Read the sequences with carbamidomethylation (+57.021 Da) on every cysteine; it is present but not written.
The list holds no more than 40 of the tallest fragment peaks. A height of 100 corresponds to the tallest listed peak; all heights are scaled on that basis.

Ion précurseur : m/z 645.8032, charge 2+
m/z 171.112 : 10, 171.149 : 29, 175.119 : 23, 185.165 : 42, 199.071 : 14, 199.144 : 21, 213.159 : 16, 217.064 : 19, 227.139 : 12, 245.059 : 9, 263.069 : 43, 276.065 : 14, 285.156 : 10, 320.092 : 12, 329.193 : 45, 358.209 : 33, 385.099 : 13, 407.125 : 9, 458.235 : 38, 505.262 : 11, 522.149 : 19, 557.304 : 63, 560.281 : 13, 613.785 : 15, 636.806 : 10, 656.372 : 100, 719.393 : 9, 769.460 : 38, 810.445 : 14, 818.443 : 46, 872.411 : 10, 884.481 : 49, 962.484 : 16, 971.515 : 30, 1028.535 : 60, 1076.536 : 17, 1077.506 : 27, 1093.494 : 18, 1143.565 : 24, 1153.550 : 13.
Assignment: M[Oxidation]DGSDIVVEGPR
Est. probability: 99%
Modified residues: oxidation on M1
Precursor mass error: -0.2 ppm
Explained intensity: 62%
Bonds covered: 10 of 11
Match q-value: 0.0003
Peaks accounted for: 171.15 int(VV-CO), 175.12 y1, 199.07 b2-CH4SO, 199.14 int(VV), 245.06 b2-H2O, 263.07 b2, 320.09 b3, 329.19 y3, 407.13 b4, 458.24 y4, 522.15 b5, 557.30 y5, 656.37 y6, 769.46 y7, 884.48 y8, 971.52 y9, 1028.54 y10, 1143.57 y11
Looks chimeric with: IVDNETISVDGK (2+), giving 213.16 b2, 505.26 y5, 719.39 y7, 962.48 y9, 1077.51 y10

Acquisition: The sample is from Nicotiana benthamiana. Conditions of this sample: material: leaf; treatment: biotin labelling; time: 30 min; extract: streptavidin enrichment of biotinylated proteins. The digesting enzyme was trypsin. Instrument = Q Exactive; fragmentation = HCD.